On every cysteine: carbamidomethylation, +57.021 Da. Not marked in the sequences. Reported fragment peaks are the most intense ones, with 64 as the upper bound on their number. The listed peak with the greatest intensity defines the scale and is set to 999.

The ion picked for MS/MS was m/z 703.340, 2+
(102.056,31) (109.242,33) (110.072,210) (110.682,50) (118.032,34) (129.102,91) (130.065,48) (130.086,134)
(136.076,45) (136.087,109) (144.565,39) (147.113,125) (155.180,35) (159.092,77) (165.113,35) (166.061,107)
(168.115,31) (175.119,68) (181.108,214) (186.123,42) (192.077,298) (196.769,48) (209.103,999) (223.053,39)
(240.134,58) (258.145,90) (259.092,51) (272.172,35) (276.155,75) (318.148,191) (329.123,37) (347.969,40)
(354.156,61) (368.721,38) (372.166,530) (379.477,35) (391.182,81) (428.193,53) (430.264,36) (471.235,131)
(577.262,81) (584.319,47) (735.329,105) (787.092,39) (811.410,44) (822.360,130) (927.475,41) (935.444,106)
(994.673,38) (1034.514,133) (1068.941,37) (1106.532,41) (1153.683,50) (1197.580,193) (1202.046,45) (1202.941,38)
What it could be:
1. AHYVLSGTWDEK (confidence 99%)
Mods: none
Calculated mass: 1404.6674 Da
Matched intensity: 66%
Cleavages seen: 9 of 11
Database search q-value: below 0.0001
Neutral mass: 1404.665 Da
Peak identities: y1 147.113; y2 276.155; y3 391.182; y4 577.262; y6 735.329; y7 822.360; y8 935.444; y9 1034.514; y10 1197.580; b2 209.103; b3 372.166; b4 471.235; b5 584.319; y1-H2O 129.102; y1-NH3 130.086; y2-H2O 258.145; b3-H2O 354.156; b8-H2O 811.410; a2 181.108; immonium E 102.056; immonium H 110.072; immonium Y 136.076; immonium W 159.092

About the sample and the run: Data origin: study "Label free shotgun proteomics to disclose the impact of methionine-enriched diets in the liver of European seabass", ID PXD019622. Species sampled: Dicentrarchus labrax. Experimental condition: material: liver; time: 85 days of feeding. Protein cleavage by trypsin. The measurements were made on Q Exactive.